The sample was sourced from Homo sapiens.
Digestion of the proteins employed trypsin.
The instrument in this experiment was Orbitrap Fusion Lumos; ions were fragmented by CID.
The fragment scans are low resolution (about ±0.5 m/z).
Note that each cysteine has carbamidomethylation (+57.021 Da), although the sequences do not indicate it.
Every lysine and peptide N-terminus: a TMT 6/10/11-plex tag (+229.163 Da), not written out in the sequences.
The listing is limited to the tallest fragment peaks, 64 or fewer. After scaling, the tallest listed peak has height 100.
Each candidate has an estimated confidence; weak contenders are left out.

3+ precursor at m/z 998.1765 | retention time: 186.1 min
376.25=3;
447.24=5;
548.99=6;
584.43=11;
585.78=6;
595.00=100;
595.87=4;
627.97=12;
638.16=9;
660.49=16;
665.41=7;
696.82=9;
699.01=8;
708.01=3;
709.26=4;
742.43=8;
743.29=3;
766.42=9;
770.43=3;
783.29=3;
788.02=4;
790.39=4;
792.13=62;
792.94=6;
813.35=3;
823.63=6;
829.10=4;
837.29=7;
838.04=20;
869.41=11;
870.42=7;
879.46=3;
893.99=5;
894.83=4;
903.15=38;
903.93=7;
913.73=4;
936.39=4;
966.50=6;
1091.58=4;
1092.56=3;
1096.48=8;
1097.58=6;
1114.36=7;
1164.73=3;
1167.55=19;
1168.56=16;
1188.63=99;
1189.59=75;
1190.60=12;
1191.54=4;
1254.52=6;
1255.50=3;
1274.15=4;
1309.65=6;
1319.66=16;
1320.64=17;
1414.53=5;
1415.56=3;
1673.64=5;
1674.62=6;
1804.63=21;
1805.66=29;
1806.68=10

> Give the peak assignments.
376.25 y1 | 447.24 y2 | 665.41 y4 | 766.42 y5 | 879.46 y6 | 1091.58 y8 | 1188.63 y9 | 595.00 y9²⁺ | 1319.66 y10 | 660.49 y10²⁺ | 790.39 y12²⁺ | 770.43 b5 | 869.41 b6 | 1096.48 b8 | 1167.55 b9 | 584.43 b9²⁺ | 1254.52 b10 | 627.97 b10²⁺ | 1414.53 b11 | 708.01 b11²⁺ | 788.02 b12²⁺ | 1673.64 b13 | 837.29 b13²⁺ | 1804.63 b14 | 903.15 b14²⁺ | 1164.73 b19²⁺ | 966.50 b7-NH3 | 893.99 b14-H2O²⁺ | 870.42 b6 M+1 | 1092.56 y8 M+1 | 1097.58 b8 M+1 | 1168.56 b9 M+1 | 1189.59 y9 M+1 | 1255.50 b10 M+1 | 1415.56 b11 M+1 | 1805.66 b14 M+1

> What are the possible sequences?
PNSNQVNLASCCVMPPDLTAFAK
Confidence: 0.99
Runners-up: none close